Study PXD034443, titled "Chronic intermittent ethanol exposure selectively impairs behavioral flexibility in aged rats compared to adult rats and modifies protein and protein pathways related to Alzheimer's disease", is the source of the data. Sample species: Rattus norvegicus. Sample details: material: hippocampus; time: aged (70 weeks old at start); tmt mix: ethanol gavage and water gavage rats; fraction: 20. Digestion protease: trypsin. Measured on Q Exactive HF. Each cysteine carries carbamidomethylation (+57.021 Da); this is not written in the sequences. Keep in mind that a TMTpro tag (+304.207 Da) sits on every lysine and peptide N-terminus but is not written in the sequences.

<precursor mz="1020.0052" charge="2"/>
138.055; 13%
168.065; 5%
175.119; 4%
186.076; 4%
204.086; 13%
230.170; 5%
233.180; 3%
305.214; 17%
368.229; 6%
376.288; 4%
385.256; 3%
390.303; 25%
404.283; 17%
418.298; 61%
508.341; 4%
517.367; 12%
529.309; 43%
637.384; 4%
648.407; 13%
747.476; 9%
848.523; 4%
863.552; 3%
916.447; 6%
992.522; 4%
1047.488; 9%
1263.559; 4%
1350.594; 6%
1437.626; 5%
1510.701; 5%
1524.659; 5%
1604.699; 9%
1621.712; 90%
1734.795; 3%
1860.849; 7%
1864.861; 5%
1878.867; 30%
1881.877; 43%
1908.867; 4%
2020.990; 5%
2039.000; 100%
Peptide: LPSSSSEMGSQDGSPLR (near certain, 99%)
Monoisotopic mass: 2037.9962 Da; Cleavages seen: 10 of 16; From protein: Glutathione hydrolase 7 (Ggt7, Q99MZ4); Organism: Rattus norvegicus; Residues the ladder does not order: S6-E7, G9-D12, G13-S14, P15-L16
Identified fragments: y1 (175.12); tag ion (305.21); y3-NH3 (368.23); y3 (385.26); a1 (390.30); b1 (418.30); y5 (529.31); y9 (916.45); b7 (992.52); y10 (1047.49); y12 (1263.56); y13 (1350.59); y14 (1437.63); b12 (1510.70); y15 (1524.66); y16-NH3 (1604.70); y16 (1621.71); b15-NH3 (1734.80); precursor (2039.00)